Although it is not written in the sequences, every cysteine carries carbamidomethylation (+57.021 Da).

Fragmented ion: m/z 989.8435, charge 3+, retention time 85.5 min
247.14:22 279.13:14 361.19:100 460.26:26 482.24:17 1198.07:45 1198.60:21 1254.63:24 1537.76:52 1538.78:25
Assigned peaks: 1537.76 is y13 | 1198.07 is y21(2+) | 1254.63 is y22(2+) +L | 247.14 is b2 +VF | 361.19 is b3 +N | 460.26 is b4 +V
Match: VFNVLGDTIDLDKPFAEDAERQPIHK - weak, 60% or none of these - weak, 40%
Precursor neutral mass: 2966.509 Da

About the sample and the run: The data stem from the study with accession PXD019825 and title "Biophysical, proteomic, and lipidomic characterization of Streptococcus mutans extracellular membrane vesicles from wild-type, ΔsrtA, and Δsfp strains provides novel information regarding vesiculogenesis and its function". The sample is from Streptococcus mutans serotype C. Conditions of this sample: material: cytoplasmic membrane; medium: Terleckyj defined medium; genotype: srtA deletion. Enzyme: trypsin. The mass spectrometer was Q Exactive HF.